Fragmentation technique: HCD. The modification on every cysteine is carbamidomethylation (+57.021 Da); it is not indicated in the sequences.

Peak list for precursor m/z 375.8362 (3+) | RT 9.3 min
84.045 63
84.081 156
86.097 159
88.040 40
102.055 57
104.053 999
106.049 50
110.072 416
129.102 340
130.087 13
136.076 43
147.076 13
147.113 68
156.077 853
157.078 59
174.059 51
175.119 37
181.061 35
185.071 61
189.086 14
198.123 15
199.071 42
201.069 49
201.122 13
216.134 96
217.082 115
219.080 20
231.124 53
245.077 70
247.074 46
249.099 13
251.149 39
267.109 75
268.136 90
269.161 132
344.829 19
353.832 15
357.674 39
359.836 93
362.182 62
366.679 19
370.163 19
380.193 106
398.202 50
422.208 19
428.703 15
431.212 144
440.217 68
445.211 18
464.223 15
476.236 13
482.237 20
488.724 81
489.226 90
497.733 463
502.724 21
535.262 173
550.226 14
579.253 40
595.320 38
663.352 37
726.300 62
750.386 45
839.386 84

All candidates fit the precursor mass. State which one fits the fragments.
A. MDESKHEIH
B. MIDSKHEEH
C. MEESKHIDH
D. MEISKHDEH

Final answer: A, MDESKHEIH.

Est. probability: 90%
Matched peaks:
- 84.045: immonium E-18
- 84.081: immonium K-17
- 86.097: immonium L/I
- 88.040: immonium D
- 102.055: immonium E
- 104.053: immonium M
- 110.072: immonium H
- 156.077: y1
- 157.078: y1 iso1
- 189.086: int ES-28
- 198.123: int SK-18
- 199.071: int ES-18
- 216.134: int SK
- 217.082: int ES
- 219.080: a2
- 245.077: int DE
- 247.074: b2
- 249.099: int HE-18
- 251.149: y2-18
- 267.109: int HE
- 268.136: y4(2+)
- 269.161: y2
- 370.163: precursor-17(3+)
- 380.193: y3-18
- 398.202: y3
- 431.212: y7-18(2+)
- 440.217: y7(2+)
- 482.237: int ESKH
- 488.724: y8-18(2+)
- 489.226: y8-17(2+)
- 497.733: y8(2+)
- 535.262: y4
- 663.352: y5
- 750.386: y6